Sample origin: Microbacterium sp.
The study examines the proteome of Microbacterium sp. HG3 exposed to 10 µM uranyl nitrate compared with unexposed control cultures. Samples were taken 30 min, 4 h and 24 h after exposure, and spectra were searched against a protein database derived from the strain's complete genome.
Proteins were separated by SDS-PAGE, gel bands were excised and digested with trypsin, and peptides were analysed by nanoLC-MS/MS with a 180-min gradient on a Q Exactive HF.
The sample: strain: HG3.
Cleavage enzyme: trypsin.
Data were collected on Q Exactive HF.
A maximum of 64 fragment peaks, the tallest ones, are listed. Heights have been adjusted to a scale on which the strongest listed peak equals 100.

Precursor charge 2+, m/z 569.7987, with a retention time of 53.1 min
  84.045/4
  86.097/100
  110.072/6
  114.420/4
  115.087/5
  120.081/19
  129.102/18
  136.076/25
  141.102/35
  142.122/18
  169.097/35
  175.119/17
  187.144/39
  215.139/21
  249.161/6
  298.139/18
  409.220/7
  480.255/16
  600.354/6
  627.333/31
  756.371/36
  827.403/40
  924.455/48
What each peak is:
175.119: y(1)
409.220: y(3)
480.255: y(4)
756.371: y(6)
827.403: y(7)
924.455: y(8)
215.139: b(2)
187.144: a(2)
141.102: int PA-CO
169.097: int PA
298.139: int PAE
84.045: E-H2O immonium
86.097: L/I immonium
120.081: F immonium
136.076: Y immonium
Match: ITPAEFAAYR - 0.99
PTMs: none
Calculated monoisotopic mass: 1137.5819 Da
Cleavages seen: 6 of 9
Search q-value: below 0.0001
Order not fixed by the main ion series: I1-T2, E5-F6, A8-Y9